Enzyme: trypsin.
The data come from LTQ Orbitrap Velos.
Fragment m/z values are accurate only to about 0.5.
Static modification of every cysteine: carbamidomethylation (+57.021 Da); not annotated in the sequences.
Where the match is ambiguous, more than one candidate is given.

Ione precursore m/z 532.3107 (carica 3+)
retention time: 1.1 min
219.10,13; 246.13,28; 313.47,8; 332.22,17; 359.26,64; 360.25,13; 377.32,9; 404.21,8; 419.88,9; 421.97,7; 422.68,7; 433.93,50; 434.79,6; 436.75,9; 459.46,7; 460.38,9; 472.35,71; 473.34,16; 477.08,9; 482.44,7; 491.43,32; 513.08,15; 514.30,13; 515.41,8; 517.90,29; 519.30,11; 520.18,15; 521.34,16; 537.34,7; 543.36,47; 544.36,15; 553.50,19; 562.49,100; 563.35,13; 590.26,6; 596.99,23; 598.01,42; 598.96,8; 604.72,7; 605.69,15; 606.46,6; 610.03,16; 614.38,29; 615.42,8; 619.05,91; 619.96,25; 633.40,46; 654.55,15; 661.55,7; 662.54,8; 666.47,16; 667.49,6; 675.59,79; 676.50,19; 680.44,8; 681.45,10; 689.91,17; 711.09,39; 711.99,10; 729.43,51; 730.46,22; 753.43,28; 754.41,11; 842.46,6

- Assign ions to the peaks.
  - 246.13: y2
- 359.26: y3
- 472.35: y4
- 543.36: y5
- 614.38: y6
- 729.43: y7
- 842.46: y8
- 421.97: y8++
- 537.34: b5
- 753.43: b7
- 377.32: b7++
- 433.93: b8++
- 491.43: b9++
- 562.49: b11++
- 619.05: b12++
- 675.59: b13++
- 711.09: b14++
- 661.55: y13-H2O++
- 519.30: b5-H2O
- 482.44: b9-H2O++
- 517.90: b10-H2O++
- 553.50: b11-H2O++
- 610.03: b12-H2O++
- 666.47: b13-H2O++
- 360.25: y3 13C
- 473.34: y4 13C
- 544.36: y5 13C
- 615.42: y6 13C
- 730.46: y7 13C
- 754.41: b7 13C

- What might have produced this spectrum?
  RVPLATDIDAAIIAR [99%]

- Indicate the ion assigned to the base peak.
  The peak at m/z 562.49 is assigned to b11++, which represents the first 11 residues (RVPLATDIDAA), charge 2+.

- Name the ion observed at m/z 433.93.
  What appears at m/z 433.93 is b8++, namely the first 8 residues (RVPLATDI), charge 2+.

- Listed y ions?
  y2, y3, y4, y5, y6, y7 and y8.